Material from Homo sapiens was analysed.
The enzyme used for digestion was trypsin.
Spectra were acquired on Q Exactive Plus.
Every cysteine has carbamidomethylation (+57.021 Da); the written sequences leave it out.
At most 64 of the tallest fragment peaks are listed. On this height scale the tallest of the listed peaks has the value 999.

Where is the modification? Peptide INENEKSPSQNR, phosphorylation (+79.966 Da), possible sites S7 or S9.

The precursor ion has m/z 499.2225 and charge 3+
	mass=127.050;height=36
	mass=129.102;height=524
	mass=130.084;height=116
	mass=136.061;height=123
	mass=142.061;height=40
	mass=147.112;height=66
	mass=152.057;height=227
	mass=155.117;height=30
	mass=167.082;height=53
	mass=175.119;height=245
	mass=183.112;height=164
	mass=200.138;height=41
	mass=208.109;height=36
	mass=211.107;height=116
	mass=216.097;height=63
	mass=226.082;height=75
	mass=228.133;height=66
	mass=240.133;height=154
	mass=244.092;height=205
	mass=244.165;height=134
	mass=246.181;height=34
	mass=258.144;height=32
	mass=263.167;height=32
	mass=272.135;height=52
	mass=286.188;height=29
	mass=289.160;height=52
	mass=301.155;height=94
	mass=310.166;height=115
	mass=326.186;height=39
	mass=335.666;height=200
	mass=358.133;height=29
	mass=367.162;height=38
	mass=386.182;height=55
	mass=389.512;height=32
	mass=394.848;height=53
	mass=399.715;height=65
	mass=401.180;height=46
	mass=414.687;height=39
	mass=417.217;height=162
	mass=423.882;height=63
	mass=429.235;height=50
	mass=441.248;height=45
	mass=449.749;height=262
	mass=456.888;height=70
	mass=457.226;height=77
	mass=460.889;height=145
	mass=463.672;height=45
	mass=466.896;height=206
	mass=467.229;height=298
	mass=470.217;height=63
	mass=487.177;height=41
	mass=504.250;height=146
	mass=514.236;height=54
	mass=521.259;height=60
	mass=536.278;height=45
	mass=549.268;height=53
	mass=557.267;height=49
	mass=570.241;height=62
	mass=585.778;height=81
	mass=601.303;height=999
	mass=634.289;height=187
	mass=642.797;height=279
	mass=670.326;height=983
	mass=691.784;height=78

The modification is located at S7, i.e. INENEKS(ph)PSQNR. There is a fit between y5^2 at 301.155, y4 at 504.250 and y5 at 601.303 and S7, and none between y5^2 at 301.155, y4 at 504.250 and y5 at 601.303 and S9.

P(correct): 0.99
Fragment matches: y1 at 175.12 | a2 at 200.14 | b2-NH3 at 211.11 | int. SQ at 216.10 | int. NE-H2O at 226.08 | b2 at 228.13 | int. EK-H2O at 240.13 | int. NE at 244.09 | int. EK at 258.14 | y2-NH3 at 272.14 | y2 at 289.16 | y5^2 at 301.16 | y6-H3PO4^2 at 335.67 | int. NEN at 358.13 | y7-H3PO4^2 at 399.72 | y3 at 417.22 | int. NENE at 487.18 | y4 at 504.25 | y9-H3PO4^2 at 521.26 | y9^2 at 570.24 | y10-H3PO4^2 at 585.78 | y5 at 601.30 | y11-H3PO4^2 at 642.80 | y6-H3PO4 at 670.33 | y11^2 at 691.78